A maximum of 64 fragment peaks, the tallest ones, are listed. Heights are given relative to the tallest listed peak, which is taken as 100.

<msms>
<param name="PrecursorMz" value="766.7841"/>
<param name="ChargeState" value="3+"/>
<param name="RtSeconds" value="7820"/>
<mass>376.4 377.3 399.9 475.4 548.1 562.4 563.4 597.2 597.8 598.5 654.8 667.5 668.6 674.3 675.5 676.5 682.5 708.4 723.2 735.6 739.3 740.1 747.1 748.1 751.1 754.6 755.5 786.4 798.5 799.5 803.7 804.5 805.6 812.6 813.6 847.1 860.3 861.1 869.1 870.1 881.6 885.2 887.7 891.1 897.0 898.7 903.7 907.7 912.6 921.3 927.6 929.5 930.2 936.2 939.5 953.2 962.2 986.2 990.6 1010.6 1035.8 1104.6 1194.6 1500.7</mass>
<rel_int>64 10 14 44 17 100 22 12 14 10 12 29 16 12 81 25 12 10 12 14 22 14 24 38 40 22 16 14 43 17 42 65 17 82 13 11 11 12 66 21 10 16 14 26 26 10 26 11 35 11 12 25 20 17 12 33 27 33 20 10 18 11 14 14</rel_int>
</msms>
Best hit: MPVIK(tmt)PDIANWELSVK(tmt) - secure
Modified residues: a TMT 6/10/11-plex tag on K5 and a TMT 6/10/11-plex tag on K16; Formula: C101[13C]8H178N22[15N]2O27S; Matched intensity: 69%; Cleavages seen: 13 of 15; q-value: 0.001; Protein match: Propionyl-CoA carboxylase alpha chain, mitochondrial (PCCA, P05165); Protein positions: 549-564; Organism: Homo sapiens; Order not shown by the fragments: P6-D7, I8-A9
Peaks accounted for: 376.4 = y1, 475.4 = y2, 562.4 = y3, 675.5 = y4, 804.5 = y5, 990.6 = y6, 1104.6 = y7, 1500.7 = y11, 751.1 = y11(2+), 929.5 = y12(2+), 986.2 = y13(2+), 1035.8 = y14(2+), 723.2 = y15(3+), 798.5 = b5, 399.9 = b5(2+), 1010.6 = b7, 1194.6 = b9, 597.8 = b9(2+), 654.8 = b10(2+), 748.1 = b11(2+), 812.6 = b12(2+), 869.1 = b13(2+), 912.6 = b14(2+), 962.2 = b15(2+), 803.7 = b12-18(2+), 860.3 = b13-18(2+), 903.7 = b14-18(2+), 953.2 = b15-18(2+), 377.3 = y1 13C, 563.4 = y3 13C, 676.5 = y4 13C, 799.5 = b5 13C, 805.6 = y5 13C

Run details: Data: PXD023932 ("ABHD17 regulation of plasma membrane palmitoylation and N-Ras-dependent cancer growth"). In terms of species, the sample is from Homo sapiens. Protein digestion was performed with trypsin. Which fragmentation method? CID. Fragment m/z values are accurate only to about 0.5.